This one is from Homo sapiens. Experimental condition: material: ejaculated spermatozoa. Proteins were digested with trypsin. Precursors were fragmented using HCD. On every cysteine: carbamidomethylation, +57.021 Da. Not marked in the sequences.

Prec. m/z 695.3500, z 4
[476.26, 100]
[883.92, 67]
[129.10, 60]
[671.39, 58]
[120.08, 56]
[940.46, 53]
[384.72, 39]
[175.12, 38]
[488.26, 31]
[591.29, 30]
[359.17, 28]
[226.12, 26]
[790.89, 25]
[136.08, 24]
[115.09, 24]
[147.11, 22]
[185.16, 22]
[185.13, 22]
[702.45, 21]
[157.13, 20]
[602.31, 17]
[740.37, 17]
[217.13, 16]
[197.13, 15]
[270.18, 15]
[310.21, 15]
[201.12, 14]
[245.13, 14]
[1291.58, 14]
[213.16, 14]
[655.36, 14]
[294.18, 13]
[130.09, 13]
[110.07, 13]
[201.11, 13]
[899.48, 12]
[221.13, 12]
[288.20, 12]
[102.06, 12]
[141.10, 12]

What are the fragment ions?
175.12 (y(1) +R), 288.20 (y(2) +L), 476.26 (y(4) +MG), 591.29 (y(5) +D), 488.26 (y(8)++ +RLD), 602.31 (y(10)++ +LD), 740.37 (y(12)++ +FE), 790.89 (y(13)++ +T), 883.92 (y(15)++ +GE), 940.46 (y(16)++ +L), 185.13 (b(2) +IA), 671.39 (b(6)), 384.72 (b(7)++ +P), 899.48 (b(8) +M), 197.13 (b(4)-NH3++), 157.13 (a(2)), 217.13 (internal-PF-CO), 245.13 (internal-PF), 359.17 (internal-PFN), 102.06 (Imm-E), 120.08 (Imm-F)

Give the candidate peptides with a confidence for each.
IAKPFNPMLGETFELDRLDDMGLR (prob. 90%)